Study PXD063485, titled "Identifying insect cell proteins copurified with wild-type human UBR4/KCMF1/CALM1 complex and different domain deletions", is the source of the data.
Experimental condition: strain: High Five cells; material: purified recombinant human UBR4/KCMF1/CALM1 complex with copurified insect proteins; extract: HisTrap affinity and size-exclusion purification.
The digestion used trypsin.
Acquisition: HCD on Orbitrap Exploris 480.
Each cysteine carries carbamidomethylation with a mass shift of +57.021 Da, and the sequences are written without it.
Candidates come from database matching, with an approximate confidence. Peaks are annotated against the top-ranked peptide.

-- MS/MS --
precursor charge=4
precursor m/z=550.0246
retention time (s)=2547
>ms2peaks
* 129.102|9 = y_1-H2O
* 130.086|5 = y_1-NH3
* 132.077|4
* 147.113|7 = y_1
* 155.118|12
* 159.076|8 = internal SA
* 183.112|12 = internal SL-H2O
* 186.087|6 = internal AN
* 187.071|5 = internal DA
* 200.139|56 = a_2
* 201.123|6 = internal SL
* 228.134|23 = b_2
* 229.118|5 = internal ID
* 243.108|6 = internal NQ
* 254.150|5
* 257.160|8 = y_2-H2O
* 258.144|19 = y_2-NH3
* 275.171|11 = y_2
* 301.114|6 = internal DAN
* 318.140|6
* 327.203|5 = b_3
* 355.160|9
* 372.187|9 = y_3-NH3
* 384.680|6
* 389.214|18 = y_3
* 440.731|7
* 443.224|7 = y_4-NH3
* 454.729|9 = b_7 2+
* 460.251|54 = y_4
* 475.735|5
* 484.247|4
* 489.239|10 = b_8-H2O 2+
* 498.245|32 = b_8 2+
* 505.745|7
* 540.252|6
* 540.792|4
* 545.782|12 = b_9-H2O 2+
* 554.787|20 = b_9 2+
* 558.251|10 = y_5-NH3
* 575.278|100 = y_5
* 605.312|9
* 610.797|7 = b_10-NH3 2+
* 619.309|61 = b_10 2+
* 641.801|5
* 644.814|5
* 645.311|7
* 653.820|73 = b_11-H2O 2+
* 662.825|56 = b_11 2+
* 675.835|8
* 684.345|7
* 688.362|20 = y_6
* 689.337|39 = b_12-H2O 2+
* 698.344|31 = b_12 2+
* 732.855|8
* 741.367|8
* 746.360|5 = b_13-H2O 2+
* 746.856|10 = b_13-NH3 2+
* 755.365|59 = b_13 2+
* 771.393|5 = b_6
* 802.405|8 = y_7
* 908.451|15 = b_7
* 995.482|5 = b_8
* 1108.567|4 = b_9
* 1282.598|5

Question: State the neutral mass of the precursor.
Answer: Take the m/z, subtract 1.00728, multiply what remains by 4, and you get 2196.069 Da.

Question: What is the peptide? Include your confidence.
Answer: NIVQRCHSLESANIDANQK (firm, 99%)

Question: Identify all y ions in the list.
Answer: y1, y2, y3, y4, y5, y6 and y7.